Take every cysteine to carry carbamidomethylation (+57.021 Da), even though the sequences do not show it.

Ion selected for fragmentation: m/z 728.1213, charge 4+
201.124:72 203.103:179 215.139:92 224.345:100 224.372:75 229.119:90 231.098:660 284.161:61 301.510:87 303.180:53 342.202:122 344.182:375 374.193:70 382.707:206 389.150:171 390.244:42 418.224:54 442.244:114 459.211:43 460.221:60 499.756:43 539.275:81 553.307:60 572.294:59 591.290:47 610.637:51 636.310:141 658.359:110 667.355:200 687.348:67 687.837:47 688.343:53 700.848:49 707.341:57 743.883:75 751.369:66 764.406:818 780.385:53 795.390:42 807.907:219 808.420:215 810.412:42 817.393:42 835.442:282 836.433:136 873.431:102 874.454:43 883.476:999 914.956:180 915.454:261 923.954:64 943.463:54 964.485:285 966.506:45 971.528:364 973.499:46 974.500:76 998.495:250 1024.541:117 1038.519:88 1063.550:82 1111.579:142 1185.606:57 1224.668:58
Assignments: 215.139 b2 | 284.161 b3-H2O | 374.193 y6-NH3++ | 382.707 y6++ | 390.244 y3 | 418.224 y7++ | 459.211 internal SHPH | 460.221 internal QMTV | 553.307 y4 | 591.290 internal PHDIQ | 667.355 y5 | 687.348 b13++ | 743.883 b14++ | 764.406 y6 | 807.907 b15++ | 817.393 y14-H2O++ | 835.442 y7 | 873.431 b16++ | 914.956 b17-H2O++ | 915.454 b17-NH3++ | 923.954 b17++ | 943.463 y16++ | 964.485 y8 | 973.499 b18++ | 1024.541 b10 | 1063.550 y9
Putative IDs:
1) ITSAGLKESHPHDIQMTVEAPNYSRK: 99%
Modified residues: none; Chemical formula: C125H201N37O41S; Explained intensity: 40%; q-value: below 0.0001; Neutral mass: 2908.456 Da; Residues whose order the peaks leave open: I1-T2, S3-H10, P11-D13, S24-K26

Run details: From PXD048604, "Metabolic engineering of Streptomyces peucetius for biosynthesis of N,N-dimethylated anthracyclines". Derived from Streptomyces peucetius subsp. caesius. Cleaved with trypsin. Which instrument and fragmentation? Q Exactive HF and HCD.